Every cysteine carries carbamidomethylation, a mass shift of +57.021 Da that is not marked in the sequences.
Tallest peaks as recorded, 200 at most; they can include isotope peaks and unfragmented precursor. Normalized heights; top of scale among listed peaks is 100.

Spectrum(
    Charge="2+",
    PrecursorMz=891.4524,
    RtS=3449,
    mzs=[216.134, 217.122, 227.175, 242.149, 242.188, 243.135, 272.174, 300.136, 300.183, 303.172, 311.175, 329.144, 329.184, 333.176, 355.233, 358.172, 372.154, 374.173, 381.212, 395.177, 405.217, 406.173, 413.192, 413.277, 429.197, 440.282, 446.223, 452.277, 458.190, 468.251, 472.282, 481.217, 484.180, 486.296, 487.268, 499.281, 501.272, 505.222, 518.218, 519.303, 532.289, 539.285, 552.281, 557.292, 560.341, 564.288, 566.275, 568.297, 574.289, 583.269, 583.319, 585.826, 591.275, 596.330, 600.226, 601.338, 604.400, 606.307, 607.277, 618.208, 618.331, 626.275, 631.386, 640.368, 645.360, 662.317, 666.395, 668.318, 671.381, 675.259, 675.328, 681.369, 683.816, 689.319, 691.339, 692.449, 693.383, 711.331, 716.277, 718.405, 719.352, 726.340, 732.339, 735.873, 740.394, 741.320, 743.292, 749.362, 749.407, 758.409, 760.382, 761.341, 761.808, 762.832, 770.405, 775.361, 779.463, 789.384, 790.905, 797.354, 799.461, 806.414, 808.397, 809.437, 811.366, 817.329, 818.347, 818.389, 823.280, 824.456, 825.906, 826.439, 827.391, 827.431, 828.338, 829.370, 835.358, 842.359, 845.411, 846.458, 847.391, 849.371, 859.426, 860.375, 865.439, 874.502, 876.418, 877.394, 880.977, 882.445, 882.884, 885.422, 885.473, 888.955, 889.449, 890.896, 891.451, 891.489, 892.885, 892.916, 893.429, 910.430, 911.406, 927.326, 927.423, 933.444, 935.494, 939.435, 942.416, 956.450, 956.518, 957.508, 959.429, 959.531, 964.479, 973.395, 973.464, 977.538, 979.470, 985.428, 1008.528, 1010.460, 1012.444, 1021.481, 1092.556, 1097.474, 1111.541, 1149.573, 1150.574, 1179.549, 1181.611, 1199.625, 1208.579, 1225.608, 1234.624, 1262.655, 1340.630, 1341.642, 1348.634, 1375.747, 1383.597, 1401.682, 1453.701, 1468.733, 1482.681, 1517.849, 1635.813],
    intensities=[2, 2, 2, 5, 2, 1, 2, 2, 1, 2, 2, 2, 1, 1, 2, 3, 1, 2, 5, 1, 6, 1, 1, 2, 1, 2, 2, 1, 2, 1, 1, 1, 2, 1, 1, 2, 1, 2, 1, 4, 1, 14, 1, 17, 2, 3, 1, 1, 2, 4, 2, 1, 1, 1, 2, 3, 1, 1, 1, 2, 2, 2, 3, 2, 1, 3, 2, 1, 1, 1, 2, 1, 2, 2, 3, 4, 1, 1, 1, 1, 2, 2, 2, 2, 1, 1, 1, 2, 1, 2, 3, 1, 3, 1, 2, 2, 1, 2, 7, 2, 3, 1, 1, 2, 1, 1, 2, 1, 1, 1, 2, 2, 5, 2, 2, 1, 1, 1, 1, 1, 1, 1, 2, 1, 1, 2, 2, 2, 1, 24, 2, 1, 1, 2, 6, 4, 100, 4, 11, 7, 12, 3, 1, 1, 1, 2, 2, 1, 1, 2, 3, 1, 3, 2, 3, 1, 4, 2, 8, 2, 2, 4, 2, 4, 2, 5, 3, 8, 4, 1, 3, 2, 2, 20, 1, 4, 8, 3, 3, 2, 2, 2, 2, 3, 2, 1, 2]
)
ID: EALKDPGDFLLSDFSK, 0.99
Modified residues: none; Monoisotopic mass: 1780.8883 Da; Precursor error: +1.1 ppm; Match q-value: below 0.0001; Order not shown by the fragments: E1-L3, P6-D8, S12-D13, F14-S15
Identified fragments: 891.451 (p^2); 882.445 (p-H2O^2); 1225.608 (y11); 557.292 (b5); 539.285 (b5-H2O); 1340.630 (y12); 381.212 (y3); 583.269 (y5); 973.464 (b9); 1468.733 (y13); 1181.611 (b11-H2O); 662.317 (y12-NH3^2); 1341.642 (y12+i); 956.518 (y8); 1111.541 (y10-NH3); 1199.625 (b11); 1635.813 (b15); 1208.579 (y11-NH3); 217.122 (y2-NH3); 809.437 (y7); 1401.682 (b13); 216.134 (y2-H2O); 818.389 (b15^2)
Further peaks fit a co-eluting peptide: LQYLLGIDDSTATTLR [z=2] - 242.149 (b2); 979.470 (y9); 1092.556 (y10); 1149.573 (y11); 1262.655 (y12); 1375.747 (y13)

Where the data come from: The sample was sourced from Arabidopsis thaliana. Recorded for this sample: extract: IgG bead affinity purification, in-gel tryptic digest. Proteolytic enzyme: trypsin. Instrument used: maXis.